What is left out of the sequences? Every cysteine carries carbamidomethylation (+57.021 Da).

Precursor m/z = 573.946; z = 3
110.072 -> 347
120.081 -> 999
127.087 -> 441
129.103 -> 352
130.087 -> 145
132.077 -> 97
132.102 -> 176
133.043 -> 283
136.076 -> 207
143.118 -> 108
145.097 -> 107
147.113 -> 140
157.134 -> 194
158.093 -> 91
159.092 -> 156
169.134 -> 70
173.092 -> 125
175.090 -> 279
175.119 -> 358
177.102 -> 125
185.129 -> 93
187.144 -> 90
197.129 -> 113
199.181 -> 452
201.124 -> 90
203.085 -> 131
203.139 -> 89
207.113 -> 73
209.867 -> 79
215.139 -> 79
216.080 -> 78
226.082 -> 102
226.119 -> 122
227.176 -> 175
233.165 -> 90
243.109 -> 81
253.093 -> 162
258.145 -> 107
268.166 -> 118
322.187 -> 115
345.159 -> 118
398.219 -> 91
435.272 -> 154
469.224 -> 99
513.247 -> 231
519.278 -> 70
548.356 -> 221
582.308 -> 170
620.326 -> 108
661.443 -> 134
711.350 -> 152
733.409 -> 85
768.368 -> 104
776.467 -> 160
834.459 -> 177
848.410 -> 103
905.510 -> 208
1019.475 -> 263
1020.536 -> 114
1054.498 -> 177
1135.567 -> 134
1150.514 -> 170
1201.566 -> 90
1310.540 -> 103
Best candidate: FLHDPSATQGFVGCAL (prob. 90%)
Intensity explained: 27%
Backbone bonds with an ion: 7 of 15
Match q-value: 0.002
Precursor neutral mass: 1718.816 Da
Peak assignments:
110.072 -> 347 H immonium
120.081 -> 999 F immonium
127.087 -> 441 ?
129.103 -> 352 ?
130.087 -> 145 ?
132.077 -> 97 ?
132.102 -> 176 y1
133.043 -> 283 C(cam) immonium
136.076 -> 207 ?
143.118 -> 108 ?
145.097 -> 107 ?
147.113 -> 140 ?
157.134 -> 194 ?
158.093 -> 91 ?
159.092 -> 156 ?
169.134 -> 70 ?
173.092 -> 125 ?
175.090 -> 279 ?
175.119 -> 358 ?
177.102 -> 125 ?
185.129 -> 93 y2-H2O
187.144 -> 90 ?
197.129 -> 113 ?
199.181 -> 452 ?
201.124 -> 90 ?
203.085 -> 131 ?
203.139 -> 89 y2
207.113 -> 73 ?
209.867 -> 79 ?
215.139 -> 79 ?
216.080 -> 78 ?
226.082 -> 102 ?
226.119 -> 122 ?
227.176 -> 175 ?
233.165 -> 90 a2
243.109 -> 81 ?
253.093 -> 162 ?
258.145 -> 107 ?
268.166 -> 118 ?
322.187 -> 115 ?
345.159 -> 118 y3-H2O
398.219 -> 91 b3
435.272 -> 154 ?
469.224 -> 99 ?
513.247 -> 231 b4
519.278 -> 70 ?
548.356 -> 221 ?
582.308 -> 170 ?
620.326 -> 108 ?
661.443 -> 134 ?
711.350 -> 152 ?
733.409 -> 85 ?
768.368 -> 104 b7
776.467 -> 160 ?
834.459 -> 177 ?
848.410 -> 103 ?
905.510 -> 208 ?
1019.475 -> 263 ?
1020.536 -> 114 ?
1054.498 -> 177 b10
1135.567 -> 134 ?
1150.514 -> 170 ?
1201.566 -> 90 b11
1310.540 -> 103 ?

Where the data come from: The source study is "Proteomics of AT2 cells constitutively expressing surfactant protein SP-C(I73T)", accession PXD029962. Biological source: Mus musculus. Sample conditions: strain: C57BL/6J; material: isolated lung alveolar type 2 cells; genotype: Sftpc I73T knock-in (I73T/CreERT). The protease used was trypsin. Measured on Q Exactive HF (HCD).